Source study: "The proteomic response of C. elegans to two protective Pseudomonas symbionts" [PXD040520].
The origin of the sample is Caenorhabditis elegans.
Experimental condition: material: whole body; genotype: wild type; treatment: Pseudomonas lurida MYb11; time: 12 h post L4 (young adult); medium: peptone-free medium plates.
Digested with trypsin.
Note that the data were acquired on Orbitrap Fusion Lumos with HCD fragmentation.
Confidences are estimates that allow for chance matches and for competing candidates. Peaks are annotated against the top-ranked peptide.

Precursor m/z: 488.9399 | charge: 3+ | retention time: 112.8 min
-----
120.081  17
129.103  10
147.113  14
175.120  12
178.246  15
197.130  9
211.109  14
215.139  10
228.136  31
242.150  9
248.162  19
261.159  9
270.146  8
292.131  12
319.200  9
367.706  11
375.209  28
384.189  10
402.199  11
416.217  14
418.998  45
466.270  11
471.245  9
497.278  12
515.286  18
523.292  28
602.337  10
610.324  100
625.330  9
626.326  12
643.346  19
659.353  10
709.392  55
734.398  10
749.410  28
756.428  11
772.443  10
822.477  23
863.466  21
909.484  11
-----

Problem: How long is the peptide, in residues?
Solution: 14 amino acid residues.

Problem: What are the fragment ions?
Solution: 147.113 = y1, 248.162 = y2, 319.200 = y3, 466.270 = y4, 523.292 = y5, 610.324 = y6, 709.392 = y7, 822.477 = y8, 228.136 = b2, 402.199 = b4, 515.286 = b5, 643.346 = b6, 756.428 = b7, 129.103 = y1-H2O, 211.109 = b2-NH3, 384.189 = b4-H2O, 497.278 = b5-H2O, 625.330 = b6-H2O, 242.150 = LQ internal, 292.131 = SGF internal, 416.217 = QSSL internal, 120.081 = imm F

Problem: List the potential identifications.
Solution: VQSSLQIVSGFATK (99%)

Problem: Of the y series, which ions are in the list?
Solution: y1, y2, y3, y4, y5, y6, y7 and y8.

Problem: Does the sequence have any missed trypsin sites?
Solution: No, none.

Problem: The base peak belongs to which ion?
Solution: It is y6 at m/z 610.324: the last 6 residues (SGFATK), charge 1+.